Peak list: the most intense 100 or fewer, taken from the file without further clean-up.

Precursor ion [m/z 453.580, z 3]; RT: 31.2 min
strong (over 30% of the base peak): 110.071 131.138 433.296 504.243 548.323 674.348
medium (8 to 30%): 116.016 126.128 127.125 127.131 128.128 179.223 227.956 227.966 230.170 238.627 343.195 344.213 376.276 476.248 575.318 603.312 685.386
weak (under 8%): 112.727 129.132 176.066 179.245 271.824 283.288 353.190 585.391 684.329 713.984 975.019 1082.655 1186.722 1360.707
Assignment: (tmt)-NC(cam)VAHDGK(tmt)
Reliability: 99%
Monoisotopic mass: 1357.7178 Da
Cleavages seen: 7 of 7
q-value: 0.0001
Neutral mass: 1357.718 Da
Labelled peaks: 110.071 immonium H, 126.128 reporter ion, 127.125 reporter ion, 127.131 reporter ion, 128.128 reporter ion, 129.132 reporter ion, 131.138 reporter ion, 230.170 tag ion, 343.195 y4^2, 344.213 b1, 376.276 y1, 433.296 y2, 476.248 a2, 504.243 b2, 548.323 y3, 575.318 a3, 603.312 b3, 674.348 b4, 685.386 y4

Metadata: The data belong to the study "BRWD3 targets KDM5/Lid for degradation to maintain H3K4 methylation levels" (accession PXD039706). The biological material was derived from Drosophila melanogaster. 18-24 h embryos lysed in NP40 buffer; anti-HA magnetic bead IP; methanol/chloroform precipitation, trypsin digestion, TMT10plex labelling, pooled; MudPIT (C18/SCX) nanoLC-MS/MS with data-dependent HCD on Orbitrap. Experimental condition: material: embryos; time: 18-24 h after egg laying; extract: anti-HA immunoprecipitation; mixed conditions: BRWD3-HA IP and Oregon-R control IP, 3 replicates each. Enzymatic digestion was performed using trypsin. Instrument: Orbitrap Fusion; fragmentation: HCD.